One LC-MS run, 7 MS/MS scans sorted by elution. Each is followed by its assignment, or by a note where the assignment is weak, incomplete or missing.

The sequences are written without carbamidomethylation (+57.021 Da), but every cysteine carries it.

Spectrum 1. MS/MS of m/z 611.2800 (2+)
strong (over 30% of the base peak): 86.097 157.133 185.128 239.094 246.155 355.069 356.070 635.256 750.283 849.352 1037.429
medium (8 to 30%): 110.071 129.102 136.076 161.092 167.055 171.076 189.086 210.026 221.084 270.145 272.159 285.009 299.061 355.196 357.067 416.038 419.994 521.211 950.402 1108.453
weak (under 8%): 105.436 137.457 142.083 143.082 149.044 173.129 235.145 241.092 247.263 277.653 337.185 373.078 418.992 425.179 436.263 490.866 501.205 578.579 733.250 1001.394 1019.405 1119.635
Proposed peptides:
1. LASTVN[+0.9840]NCDAR	98%
Precursor mass error: -0.1 ppm
Order taken from the database: L1-A2, C8-D9, A10-R11
Assigned peaks: Imm-L/I at 86.097 | a(2) at 157.133 | internal ST-CO at 161.092 | internal ST-H2O at 171.076 | b(2) at 185.128 | internal ST at 189.086 | y(2) at 246.155 | b(3) at 272.159 | b(4)-H2O at 355.196 | y(7)²⁺ at 425.179 | y(4) at 521.211 | y(5) at 635.256 | y(6)-NH3 at 733.250 | y(6) at 750.283 | y(7) at 849.352 | y(8) at 950.402 | y(9) at 1037.429

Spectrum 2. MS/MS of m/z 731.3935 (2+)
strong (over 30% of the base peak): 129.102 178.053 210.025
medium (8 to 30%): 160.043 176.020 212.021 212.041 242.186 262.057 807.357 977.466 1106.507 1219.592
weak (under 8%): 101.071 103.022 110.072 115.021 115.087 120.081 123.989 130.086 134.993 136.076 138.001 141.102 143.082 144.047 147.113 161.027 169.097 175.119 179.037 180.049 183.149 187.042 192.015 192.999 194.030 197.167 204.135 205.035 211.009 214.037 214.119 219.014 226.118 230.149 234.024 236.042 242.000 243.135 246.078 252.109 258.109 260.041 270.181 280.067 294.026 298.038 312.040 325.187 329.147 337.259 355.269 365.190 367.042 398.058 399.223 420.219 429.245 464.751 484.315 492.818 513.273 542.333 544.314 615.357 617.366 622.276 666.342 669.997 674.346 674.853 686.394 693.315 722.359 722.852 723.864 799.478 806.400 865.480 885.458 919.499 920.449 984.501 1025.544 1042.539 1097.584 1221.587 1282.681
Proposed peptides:
1. LKLEGLNASDSTGR with an M+1 precursor	99%
Order taken from the database: S9-D10, S11-G13
Assigned peaks: y(1) at 175.119 | b(2) at 242.186 | b(3)-H2O at 337.259 | b(3) at 355.269 | y(4) at 420.219 | b(4) at 484.315 | y(6) at 622.276 | y(13)²⁺ at 674.346 | y(13)²⁺+i at 674.853 | y(7) at 693.315 | y(8) at 807.357 | y(9) at 920.449 | y(10) at 977.466 | y(11) at 1106.507 | y(12) at 1219.592

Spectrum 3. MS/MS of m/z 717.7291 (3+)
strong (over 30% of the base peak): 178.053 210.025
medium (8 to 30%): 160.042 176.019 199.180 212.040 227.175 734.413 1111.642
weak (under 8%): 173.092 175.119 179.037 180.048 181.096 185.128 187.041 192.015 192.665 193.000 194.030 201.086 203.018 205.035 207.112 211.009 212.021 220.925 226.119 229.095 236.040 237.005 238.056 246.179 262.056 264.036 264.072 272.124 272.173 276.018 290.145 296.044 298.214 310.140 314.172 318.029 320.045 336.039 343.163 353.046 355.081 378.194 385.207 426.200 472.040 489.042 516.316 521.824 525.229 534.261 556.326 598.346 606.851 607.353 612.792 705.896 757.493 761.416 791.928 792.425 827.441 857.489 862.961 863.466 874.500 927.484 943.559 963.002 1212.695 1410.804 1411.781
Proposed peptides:
1. IIAEAAN[+0.9840]GPTTPAADKILIDR	99%
Precursor mass error: +3.3 ppm
Order taken from the database: P9-T10, P12-A13, A14-D15, K16-I17
Assigned peaks: y(1) at 175.119 | a(2) at 199.180 | b(2) at 227.175 | internal AEA at 272.124 | y(2) at 290.145 | b(3) at 298.214 | internal IAE at 314.172 | internal AEAA at 343.163 | internal IAEA at 385.207 | y(4) at 516.316 | y(10)²⁺ at 556.326 | y(11)-NH3²⁺ at 598.346 | y(11)²⁺ at 606.851 | y(11)²⁺+i at 607.353 | y(13)²⁺ at 705.896 | y(14)²⁺ at 734.413 | y(6) at 757.493 | y(15)²⁺ at 791.928 | y(15)²⁺+i at 792.425 | y(16)²⁺ at 827.441 | y(17)²⁺ at 862.961 | y(17)²⁺+i at 863.466 | y(18)²⁺ at 927.484 | y(8) at 943.559 | y(19)²⁺ at 963.002 | y(10) at 1111.642 | y(11) at 1212.695 | y(13) at 1410.804

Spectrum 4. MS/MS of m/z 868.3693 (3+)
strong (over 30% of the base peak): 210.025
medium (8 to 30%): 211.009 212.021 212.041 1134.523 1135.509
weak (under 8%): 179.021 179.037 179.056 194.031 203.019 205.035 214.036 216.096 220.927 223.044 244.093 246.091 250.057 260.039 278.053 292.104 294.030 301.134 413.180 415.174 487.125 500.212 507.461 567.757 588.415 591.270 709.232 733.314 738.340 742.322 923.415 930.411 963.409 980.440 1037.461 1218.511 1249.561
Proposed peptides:
1. MGGMNM[+15.9949]SPWESQNPGGGQFGNNMR with an M+3 precursor	40%
2. MGGM[+15.9949]NMSPWESQNPGGGQFGNNMR with an M+3 precursor	25%
3. MGGMNMSPW[+15.9949]ESQNPGGGQFGNNMR with an M+3 precursor	5%
4. MGGMNM[+15.9949]SPWESQN[+0.9840]PGGGQFGNNMR with an M+2 precursor	5%
Assigned peaks (first sequence): b(3) at 246.091 | y(11)²⁺ at 567.757 | y(5) at 591.270 | y(6) at 738.340 | y(8) at 923.415 | y(9)-NH3 at 963.409 | y(9) at 980.440 | y(10) at 1037.461 | y(11) at 1134.523

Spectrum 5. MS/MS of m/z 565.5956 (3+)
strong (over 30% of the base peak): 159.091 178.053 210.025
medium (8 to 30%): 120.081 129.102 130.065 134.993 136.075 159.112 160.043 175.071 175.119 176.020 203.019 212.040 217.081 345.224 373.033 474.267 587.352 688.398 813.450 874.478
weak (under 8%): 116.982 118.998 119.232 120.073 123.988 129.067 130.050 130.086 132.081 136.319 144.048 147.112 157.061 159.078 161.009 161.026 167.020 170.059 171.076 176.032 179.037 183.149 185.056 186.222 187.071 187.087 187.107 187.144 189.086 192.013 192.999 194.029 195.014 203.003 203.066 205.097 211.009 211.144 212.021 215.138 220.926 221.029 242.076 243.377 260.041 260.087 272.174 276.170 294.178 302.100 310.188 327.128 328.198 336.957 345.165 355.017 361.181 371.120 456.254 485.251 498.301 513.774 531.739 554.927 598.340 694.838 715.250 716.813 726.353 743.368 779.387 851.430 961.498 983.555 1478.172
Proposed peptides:
1. DSGEN[+0.9840]GATSWTLEGLR with an M+1 precursor	90%
Order taken from the database: D1-S2, E4-T8, G14-L15
Assigned peaks: Imm-W at 159.091 | a(2) at 175.071 | y(1) at 175.119 | b(2)-H2O at 185.056 | b(2) at 203.066 | b(3)-H2O at 242.076 | b(3) at 260.087 | y(5)²⁺ at 294.178 | internal GEN[+0.9840] at 302.100 | y(3)-NH3 at 328.198 | y(3) at 345.224 | b(4)-H2O at 371.120 | y(4)-H2O at 456.254 | y(4) at 474.267 | y(5) at 587.352 | y(6) at 688.398 | b(8)-H2O at 715.250 | y(7) at 874.478 | y(8) at 961.498

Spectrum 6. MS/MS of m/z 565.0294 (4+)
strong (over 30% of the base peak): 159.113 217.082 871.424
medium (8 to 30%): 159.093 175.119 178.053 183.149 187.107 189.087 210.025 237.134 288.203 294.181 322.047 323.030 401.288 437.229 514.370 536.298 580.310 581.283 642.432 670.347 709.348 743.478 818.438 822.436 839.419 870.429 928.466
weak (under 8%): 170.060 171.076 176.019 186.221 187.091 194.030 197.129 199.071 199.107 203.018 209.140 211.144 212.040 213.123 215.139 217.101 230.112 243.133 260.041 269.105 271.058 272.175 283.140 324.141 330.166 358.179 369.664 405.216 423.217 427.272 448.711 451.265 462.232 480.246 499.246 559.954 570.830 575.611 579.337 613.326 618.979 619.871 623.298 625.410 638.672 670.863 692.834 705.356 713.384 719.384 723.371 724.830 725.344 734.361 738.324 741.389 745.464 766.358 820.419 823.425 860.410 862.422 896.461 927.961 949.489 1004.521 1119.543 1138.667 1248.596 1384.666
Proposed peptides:
1. SVSELPIM[+15.9949]HQDWLN[-17.0265]GKEFK	70%
Assigned peaks: Imm-W at 159.093 | a(2) at 159.113 | b(2) at 187.107 | internal N[-17.0265]GK at 283.140 | y(2) at 294.181 | internal SEL at 330.166 | internal PIM[+15.9949] at 358.179 | y(3)-H2O at 405.216 | y(3) at 423.217 | y(11)³⁺ at 462.232 | y(14)³⁺ at 581.283 | b(6) at 613.326 | y(15)³⁺ at 618.979 | internal PIM[+15.9949]HQ at 623.298 | y(11)²⁺ at 692.834 | y(6) at 705.356 | internal PIM[+15.9949]HQD at 738.324 | y(12)²⁺ at 766.358 | y(7) at 818.438 | y(14)-CH4SO²⁺ at 839.419 | y(14)-H2O²⁺ at 862.422 | y(14)²⁺ at 871.424 | y(15)²⁺ at 927.961 | y(15)²⁺+i at 928.466 | y(8) at 1004.521 | y(9) at 1119.543 | y(11) at 1384.666

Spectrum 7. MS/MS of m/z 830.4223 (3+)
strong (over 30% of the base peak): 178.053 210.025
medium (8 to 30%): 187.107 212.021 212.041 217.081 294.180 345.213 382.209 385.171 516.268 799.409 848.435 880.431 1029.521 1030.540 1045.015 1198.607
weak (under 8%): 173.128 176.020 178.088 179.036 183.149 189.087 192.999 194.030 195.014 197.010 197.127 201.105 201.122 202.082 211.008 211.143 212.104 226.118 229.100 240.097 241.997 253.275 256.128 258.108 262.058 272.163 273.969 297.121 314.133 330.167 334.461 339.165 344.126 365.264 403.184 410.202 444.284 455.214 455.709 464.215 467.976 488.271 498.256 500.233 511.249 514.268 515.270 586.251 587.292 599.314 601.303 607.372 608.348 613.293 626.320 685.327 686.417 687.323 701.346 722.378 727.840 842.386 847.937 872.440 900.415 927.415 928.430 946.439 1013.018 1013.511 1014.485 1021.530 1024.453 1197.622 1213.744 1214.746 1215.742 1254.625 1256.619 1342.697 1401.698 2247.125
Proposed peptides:
1. EQGITPM[+15.9949]TSLASGPAPMDLEVPTK with an M+3 precursor	85%
Order taken from the database: E1-Q2, G3-P6, M7-S12, P14-A15, P16-D18, L19-E20, P22-K24
Assigned peaks: b(2)-H2O at 240.097 | b(2) at 258.108 | b(3)-H2O at 297.121 | y(3) at 345.213 | b(4)-H2O at 410.202 | y(4) at 444.284 | b(5)-H2O at 511.249 | y(9)²⁺ at 515.270 | y(11)²⁺ at 599.314 | b(6) at 626.320 | y(6) at 686.417 | y(17)-H2O²⁺ at 848.435 | y(9) at 1029.521 | y(11) at 1197.622 | y(12) at 1254.625

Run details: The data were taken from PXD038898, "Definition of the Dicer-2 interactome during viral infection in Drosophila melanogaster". The sample analysed here came from Drosophila melanogaster. Conditions of this sample: material: whole adult flies; extract: anti-GFP immunoprecipitate. The enzyme used for digestion was trypsin. Which instrument? Q Exactive.